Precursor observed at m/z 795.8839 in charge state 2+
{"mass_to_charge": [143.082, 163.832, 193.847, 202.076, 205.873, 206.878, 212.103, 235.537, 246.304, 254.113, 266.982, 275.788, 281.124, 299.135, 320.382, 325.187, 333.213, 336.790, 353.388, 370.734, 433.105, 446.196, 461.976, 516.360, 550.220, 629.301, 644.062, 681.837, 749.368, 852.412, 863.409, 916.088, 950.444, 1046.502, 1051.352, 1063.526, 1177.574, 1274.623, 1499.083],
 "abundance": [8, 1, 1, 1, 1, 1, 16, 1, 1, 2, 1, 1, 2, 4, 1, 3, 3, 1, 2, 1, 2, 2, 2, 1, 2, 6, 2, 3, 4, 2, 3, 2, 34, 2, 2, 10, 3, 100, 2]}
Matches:
1. AASSPNLSNGETESVK	0.99
Modifications: none | Precursor mass error: -0.0 ppm | Intensity explained: 83% | Cleavages seen: 8 of 15 | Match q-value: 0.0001 | Stretches of unproven order: G10-E13, S14-K16
Peaks accounted for: 143.082 b2, 212.103 b3-H2O, 299.135 b4-H2O, 325.187 internal-PNL, 333.213 y3, 629.301 y12-NH3++, 749.368 y7, 863.409 y8, 950.444 y9, 1046.502 y10-NH3, 1063.526 y10, 1177.574 y11, 1274.623 y12

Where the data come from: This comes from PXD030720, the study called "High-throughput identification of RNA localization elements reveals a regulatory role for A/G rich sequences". Organism of origin: Mus musculus. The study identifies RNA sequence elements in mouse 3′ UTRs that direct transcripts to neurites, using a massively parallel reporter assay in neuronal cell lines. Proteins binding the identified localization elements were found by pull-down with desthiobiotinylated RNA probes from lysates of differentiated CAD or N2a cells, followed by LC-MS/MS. Conditions of this sample: material: RNA pull-down eluate from differentiated neuronal cell lysate; extract: desthiobiotinylated RNA affinity purification. Proteins were proteolysed with trypsin. Measured on Q Exactive HF. Peaks come from MaxQuant's processed lists, in which most multiply charged fragments are given as 1+.